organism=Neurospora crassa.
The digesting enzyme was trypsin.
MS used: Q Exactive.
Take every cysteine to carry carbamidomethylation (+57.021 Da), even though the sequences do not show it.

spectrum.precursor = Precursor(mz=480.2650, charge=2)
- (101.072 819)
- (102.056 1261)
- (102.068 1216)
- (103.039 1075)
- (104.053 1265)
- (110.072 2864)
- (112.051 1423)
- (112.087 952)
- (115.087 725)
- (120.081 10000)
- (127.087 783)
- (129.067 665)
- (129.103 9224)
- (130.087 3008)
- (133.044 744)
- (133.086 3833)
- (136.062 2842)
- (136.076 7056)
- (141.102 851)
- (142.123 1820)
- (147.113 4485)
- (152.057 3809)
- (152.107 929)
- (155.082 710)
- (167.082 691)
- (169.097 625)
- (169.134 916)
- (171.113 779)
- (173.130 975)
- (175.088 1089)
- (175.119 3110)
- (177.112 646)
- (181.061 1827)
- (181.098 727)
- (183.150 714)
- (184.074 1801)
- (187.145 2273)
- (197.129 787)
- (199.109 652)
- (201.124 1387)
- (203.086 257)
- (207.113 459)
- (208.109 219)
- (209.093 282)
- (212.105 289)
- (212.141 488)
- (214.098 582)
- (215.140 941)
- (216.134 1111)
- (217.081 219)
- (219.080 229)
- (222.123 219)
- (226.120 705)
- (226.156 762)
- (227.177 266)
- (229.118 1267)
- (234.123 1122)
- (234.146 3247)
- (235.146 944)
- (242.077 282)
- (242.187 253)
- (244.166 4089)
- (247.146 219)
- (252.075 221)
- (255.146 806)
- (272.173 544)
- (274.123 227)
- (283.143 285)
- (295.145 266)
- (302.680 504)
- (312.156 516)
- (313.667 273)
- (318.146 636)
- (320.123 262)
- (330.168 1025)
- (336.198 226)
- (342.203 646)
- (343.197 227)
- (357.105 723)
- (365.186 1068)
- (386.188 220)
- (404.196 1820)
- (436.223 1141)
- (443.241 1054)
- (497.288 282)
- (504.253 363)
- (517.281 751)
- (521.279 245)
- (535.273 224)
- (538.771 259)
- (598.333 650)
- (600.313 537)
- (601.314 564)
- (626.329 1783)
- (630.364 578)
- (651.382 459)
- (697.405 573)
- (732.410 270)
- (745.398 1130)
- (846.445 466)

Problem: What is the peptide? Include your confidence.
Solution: LTDILCPK, near certain

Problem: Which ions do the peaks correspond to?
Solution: 147.113: y1, 244.166: y2, 404.196: y3, 517.281: y4, 630.364: y5, 745.398: y6, 846.445: y7, 215.140: b2, 330.168: b3, 129.103: y1-H2O, 130.087: y1-NH3, 226.156: y2-H2O, 386.188: y3-H2O, 197.129: b2-H2O, 312.156: b3-H2O, 187.145: a2, 133.044: imm(C(cam))

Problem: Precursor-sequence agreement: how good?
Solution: The calculated value is m/z 480.2652, and the resulting error is -0.3 ppm.

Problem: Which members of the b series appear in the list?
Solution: b2 and b3.

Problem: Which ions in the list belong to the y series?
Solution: y1, y2, y3, y4, y5, y6 and y7.

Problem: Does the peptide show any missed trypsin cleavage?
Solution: None.